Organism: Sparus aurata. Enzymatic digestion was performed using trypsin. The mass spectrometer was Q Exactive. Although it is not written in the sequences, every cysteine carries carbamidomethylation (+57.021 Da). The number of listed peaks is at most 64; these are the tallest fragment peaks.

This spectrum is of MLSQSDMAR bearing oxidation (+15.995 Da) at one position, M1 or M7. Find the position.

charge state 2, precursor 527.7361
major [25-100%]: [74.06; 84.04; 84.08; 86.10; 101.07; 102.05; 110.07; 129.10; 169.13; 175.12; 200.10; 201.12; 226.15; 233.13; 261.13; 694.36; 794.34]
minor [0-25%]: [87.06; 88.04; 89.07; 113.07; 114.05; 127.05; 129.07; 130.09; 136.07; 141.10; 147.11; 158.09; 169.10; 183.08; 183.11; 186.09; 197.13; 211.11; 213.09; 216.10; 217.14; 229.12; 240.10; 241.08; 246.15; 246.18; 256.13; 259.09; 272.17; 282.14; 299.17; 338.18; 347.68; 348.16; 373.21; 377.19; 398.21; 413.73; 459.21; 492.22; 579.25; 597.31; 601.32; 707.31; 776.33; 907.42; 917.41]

Evidence: b2 at 261.13, y3 at 377.19 and y7 at 794.34. Fits M1. Does not fit M7. The site is M1: M[Oxidation]LSQSDMAR.

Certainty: almost certain
Labelled peaks: a2 233.13; y7 794.34; L/I immonium 86.10; Q-NH3 immonium 84.04; y1 175.12; b2 261.13; Q immonium 101.07; y3 377.19; y5 579.25; y6 707.31; b2-CH4SO 197.13; y4 492.22; y7-H2O 776.33; y2 246.15; b3 348.16; y8 907.42; D immonium 88.04; y1-NH3 158.09